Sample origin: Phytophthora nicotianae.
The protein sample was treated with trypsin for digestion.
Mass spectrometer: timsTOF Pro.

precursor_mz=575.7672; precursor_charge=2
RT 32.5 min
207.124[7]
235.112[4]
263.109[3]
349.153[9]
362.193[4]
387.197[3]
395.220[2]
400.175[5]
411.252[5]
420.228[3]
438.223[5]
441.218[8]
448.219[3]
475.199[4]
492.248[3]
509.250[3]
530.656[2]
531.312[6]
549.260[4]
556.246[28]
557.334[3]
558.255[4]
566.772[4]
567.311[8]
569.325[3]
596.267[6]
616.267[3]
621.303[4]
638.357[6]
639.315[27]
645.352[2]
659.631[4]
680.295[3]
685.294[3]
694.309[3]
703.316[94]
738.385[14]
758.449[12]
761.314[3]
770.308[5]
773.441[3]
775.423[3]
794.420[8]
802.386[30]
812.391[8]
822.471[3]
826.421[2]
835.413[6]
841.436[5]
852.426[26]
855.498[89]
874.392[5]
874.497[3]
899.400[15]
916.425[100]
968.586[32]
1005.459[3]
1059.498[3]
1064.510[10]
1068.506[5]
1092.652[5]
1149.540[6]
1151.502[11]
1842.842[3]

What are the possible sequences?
{"SFNVFDFM[Oxidation]K": 0.99}

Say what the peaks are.
- b2, 235.112
- b3, 349.153
- a4, 420.228
- y3, 441.218
- b4, 448.219
- y4-CH4SO, 492.248
- y4, 556.246
- y5-CH4SO, 639.315
- y5, 703.316
- y6-CH4SO, 738.385
- y6, 802.386
- y7-CH4SO, 852.426
- y7-NH3, 899.400
- y7, 916.425

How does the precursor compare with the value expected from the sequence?
The calculated m/z equals 575.7655; accordingly, the error equals +2.9 ppm.

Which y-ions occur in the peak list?
y3, y4, y5, y6 and y7.